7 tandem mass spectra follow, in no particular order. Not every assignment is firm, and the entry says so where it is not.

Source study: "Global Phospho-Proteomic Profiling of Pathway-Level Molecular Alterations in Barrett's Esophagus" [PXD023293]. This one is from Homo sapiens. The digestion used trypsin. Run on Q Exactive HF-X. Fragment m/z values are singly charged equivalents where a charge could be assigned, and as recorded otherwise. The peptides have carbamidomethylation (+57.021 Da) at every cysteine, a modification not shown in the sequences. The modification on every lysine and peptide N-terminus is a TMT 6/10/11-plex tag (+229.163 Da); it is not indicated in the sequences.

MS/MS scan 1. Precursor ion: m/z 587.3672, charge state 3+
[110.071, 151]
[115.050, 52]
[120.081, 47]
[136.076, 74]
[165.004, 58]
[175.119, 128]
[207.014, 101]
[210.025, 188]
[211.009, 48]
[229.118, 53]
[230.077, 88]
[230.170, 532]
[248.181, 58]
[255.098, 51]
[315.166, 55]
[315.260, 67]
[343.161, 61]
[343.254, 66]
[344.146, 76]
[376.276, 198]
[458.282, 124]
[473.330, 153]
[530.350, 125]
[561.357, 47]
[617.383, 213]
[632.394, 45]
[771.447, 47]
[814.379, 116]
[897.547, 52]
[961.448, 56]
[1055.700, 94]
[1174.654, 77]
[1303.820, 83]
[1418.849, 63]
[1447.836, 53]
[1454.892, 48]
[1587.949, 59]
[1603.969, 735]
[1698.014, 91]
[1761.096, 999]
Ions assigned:
  376.276 y1
  561.357 y3
  632.394 y4
  343.254 b1
  458.282 b2
  771.447 b5
  315.260 a1
  230.170 tag ion
Assignment: IDALEKAGQK
Assignment confidence: probable
Runners-up: none in contention

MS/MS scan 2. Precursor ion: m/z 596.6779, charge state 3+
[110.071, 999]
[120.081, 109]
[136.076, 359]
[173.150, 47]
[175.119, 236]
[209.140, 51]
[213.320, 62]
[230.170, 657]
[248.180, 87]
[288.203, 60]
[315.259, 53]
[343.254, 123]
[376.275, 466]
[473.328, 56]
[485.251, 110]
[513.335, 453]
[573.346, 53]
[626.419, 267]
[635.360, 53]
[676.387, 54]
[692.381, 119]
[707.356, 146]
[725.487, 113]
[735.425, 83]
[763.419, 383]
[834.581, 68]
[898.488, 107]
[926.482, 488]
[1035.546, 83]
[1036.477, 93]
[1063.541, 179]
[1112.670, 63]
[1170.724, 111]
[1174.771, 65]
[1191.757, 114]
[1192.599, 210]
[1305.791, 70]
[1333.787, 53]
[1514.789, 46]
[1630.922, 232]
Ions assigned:
  376.275 y1
  513.335 y2
  626.419 y3
  725.487 y4
  343.254 b1
  635.360 b3
  692.381 b4
  763.419 b5
  926.482 b6
  1063.541 b7
  315.259 a1
  735.425 a5
  898.488 a6
  1035.546 a7
  110.071 H immonium
  136.076 Y immonium
  230.170 tag ion
Assignment: IYEGAYHVLHK
Assignment confidence: confident
Runners-up: none in contention

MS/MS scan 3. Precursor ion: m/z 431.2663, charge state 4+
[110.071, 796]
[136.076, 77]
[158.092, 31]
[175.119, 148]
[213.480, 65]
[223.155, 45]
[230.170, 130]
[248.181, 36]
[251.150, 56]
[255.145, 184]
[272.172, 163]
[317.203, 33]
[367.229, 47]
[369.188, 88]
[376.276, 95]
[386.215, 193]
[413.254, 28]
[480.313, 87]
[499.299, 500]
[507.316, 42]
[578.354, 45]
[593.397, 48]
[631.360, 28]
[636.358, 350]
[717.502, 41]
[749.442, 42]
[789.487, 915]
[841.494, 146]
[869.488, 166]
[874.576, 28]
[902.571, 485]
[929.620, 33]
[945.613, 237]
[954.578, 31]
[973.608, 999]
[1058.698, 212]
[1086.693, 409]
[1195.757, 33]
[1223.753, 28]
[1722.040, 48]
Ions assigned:
  175.119 y1
  272.172 y2
  386.215 y3
  499.299 y4
  636.358 y5
  749.442 y6
  317.203 b1
  789.487 b3
  902.571 b4
  973.608 b5
  1086.693 b6
  1223.753 b7
  158.092 y1-17
  255.145 y2-17
  369.188 y3-17
  874.576 a4
  945.613 a5
  1058.698 a6
  1195.757 a7
  1722.040 p
  223.155 internal LH-28
  251.150 internal LH
  110.071 H immonium
  230.170 tag ion
Assignment: SKDIALHLNPR
Assignment confidence: confident
Runners-up: none in contention

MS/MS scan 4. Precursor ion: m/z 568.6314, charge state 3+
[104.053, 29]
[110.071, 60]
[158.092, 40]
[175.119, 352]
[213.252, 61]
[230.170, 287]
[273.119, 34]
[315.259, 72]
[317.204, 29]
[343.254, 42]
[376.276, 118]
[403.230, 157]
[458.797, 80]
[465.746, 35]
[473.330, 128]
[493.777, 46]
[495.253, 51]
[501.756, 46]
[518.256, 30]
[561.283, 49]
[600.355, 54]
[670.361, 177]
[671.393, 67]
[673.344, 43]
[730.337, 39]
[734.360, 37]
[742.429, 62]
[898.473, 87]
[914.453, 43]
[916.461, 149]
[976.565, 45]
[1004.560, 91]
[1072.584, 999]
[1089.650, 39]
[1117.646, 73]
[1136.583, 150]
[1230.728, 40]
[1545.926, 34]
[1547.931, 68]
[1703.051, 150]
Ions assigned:
  175.119 y1
  673.344 y5
  317.204 b1
  600.355 b4
  671.393 b5
  742.429 b6
  158.092 y1-17
  104.053 M immonium
  230.170 tag ion
Assignment: SPSVAAMASPQLCR
Assignment confidence: probable
Runners-up: none in contention

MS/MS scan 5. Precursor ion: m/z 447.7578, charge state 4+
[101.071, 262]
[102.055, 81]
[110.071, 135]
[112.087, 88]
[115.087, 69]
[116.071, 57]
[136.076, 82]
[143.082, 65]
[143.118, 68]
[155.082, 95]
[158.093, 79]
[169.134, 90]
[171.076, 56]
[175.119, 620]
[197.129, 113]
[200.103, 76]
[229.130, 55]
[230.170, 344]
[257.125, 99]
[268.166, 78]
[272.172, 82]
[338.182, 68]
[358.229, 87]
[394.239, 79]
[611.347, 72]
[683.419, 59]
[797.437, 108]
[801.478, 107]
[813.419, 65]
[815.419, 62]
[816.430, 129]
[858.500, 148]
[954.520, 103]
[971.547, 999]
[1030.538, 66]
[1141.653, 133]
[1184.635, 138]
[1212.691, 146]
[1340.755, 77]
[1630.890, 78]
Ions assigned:
  175.119 y1
  158.093 y1-17
  1030.538 y6-17
  611.347 b3-17
  101.071 Q immonium
  102.055 E immonium
  112.087 R-17 immonium
  230.170 tag ion
Assignment: RQNLQEEKER
Assignment confidence: possible
Runners-up: none in contention

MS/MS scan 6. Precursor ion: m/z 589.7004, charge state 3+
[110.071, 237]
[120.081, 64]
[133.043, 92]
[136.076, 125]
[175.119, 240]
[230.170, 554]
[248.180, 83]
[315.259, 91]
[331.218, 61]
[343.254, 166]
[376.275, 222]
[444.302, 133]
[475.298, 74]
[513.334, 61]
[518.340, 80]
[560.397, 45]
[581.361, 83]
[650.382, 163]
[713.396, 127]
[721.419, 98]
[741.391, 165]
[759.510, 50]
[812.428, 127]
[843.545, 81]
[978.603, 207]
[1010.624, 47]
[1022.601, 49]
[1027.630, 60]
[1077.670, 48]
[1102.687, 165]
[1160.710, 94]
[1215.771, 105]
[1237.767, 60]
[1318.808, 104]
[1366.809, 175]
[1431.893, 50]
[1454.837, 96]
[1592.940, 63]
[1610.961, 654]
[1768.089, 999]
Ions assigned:
  175.119 y1
  843.545 b4
  1027.630 b6
  1237.767 b8
  1366.809 b9
  230.170 tag ion
Assignment: GAQKPSPLELIR
Assignment confidence: likely
Runners-up: none in contention

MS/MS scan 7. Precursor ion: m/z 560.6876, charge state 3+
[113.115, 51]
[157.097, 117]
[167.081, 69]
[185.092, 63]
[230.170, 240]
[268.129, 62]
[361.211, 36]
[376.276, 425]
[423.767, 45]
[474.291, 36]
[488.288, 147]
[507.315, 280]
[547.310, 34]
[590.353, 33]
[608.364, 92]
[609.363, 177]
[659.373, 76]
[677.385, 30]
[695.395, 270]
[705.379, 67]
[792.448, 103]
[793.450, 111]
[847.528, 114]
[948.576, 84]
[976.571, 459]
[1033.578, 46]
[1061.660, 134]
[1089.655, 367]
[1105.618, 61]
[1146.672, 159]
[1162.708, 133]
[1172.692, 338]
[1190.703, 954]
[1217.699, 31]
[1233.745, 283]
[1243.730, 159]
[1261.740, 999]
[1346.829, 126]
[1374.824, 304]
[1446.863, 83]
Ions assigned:
  376.276 y1
  547.310 y8(2+)
  1162.708 b6
  1233.745 b7
  608.364 b7-18(2+)
  230.170 tag ion
Assignment: KM[Oxidation]PIAFAAK
Assignment confidence: likely
Runners-up: none in contention